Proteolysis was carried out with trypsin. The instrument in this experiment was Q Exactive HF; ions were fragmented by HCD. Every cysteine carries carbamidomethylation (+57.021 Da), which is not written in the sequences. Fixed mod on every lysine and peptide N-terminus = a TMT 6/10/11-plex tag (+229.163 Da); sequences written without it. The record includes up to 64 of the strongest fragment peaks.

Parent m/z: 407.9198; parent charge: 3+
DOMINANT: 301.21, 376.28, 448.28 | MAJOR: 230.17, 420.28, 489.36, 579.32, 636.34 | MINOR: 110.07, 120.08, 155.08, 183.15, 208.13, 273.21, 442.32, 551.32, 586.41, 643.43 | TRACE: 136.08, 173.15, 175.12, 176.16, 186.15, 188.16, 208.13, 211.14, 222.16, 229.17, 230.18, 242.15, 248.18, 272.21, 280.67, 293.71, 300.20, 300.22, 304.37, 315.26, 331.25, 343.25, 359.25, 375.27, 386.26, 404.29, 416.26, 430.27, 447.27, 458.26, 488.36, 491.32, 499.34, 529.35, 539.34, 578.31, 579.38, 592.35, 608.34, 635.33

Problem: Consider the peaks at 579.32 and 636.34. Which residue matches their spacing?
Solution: For a gap of 57.02, the match is glycine (G), with residue mass 57.02.

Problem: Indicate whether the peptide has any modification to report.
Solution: Nope.

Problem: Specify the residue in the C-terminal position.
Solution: Lysine, i.e. K.

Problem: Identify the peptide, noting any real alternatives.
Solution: AFMGPLK
P(correct): 99%

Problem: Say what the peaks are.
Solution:
| m/z | ion |
|---|---|
| 120.08 | immonium F |
| 155.08 | internal GP |
| 183.15 | internal PL-CO |
| 211.14 | internal PL |
| 230.17 | whole tag |
| 273.21 | a1 |
| 293.71 | y3++ |
| 301.21 | b1 |
| 359.25 | y1-NH3 |
| 376.28 | y1 |
| 420.28 | a2 |
| 430.27 | b2-H2O |
| 448.28 | b2 |
| 489.36 | y2 |
| 551.32 | a3 |
| 579.32 | b3 |
| 586.41 | y3 |
| 608.34 | a4 |
| 636.34 | b4 |
| 643.43 | y4 |

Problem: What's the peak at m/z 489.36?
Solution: That peak, m/z 489.36, is y2: the last 2 residues (LK), charge 1+.